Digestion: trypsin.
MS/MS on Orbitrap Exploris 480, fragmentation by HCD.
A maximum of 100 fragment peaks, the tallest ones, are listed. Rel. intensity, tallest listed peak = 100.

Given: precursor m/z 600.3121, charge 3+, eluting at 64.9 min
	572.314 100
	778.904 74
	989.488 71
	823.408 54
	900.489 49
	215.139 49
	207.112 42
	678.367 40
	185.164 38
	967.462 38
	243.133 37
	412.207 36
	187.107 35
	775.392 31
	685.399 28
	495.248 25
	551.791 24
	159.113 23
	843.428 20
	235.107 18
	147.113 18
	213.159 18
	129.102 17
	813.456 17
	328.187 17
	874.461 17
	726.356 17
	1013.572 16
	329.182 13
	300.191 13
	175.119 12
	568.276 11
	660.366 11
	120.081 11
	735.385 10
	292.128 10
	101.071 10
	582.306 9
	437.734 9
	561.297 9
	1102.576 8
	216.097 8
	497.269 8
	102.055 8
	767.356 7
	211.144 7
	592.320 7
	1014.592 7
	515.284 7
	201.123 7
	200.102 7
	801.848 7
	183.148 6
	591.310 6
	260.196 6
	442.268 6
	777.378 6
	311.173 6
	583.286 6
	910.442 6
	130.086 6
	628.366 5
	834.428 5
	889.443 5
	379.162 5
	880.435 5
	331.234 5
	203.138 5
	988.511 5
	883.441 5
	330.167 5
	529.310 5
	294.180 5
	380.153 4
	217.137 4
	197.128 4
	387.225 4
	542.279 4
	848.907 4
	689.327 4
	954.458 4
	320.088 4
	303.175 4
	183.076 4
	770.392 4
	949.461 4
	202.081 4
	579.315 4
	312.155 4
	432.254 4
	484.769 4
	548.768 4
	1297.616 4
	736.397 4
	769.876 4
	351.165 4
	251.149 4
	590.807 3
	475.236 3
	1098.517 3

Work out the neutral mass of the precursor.
Neutral mass = 3 × (m/z − 1.00728) = 1797.914 Da.

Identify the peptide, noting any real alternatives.
LESNPTGARDDALQALK
Posterior probability: 99%

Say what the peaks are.
y1 at 147.113, y2 at 260.196, y3 at 331.234, y9++ at 515.284, y11++ at 579.315, y13++ at 678.367, y14++ at 735.385, y15++ at 778.904, y16++ at 843.428, b2 at 243.133, b3 at 330.167, y1-H2O at 129.102, y1-NH3 at 130.086, y4-NH3 at 442.268, y15-NH3++ at 770.392, y16-H2O++ at 834.428, b3-H2O at 312.155, a2 at 215.139, imm(Q) at 101.071, imm(E) at 102.055
Looks chimeric with: SVISQIPTAQR (2+, m/z 600.34): y1 at 175.119, b2 at 187.107, b3 at 300.191, y2 at 303.175, b4 at 387.225, y5 at 572.314, b6 at 628.366, y6 at 685.399, y7 at 813.456, y8 at 900.489, y9 at 1013.572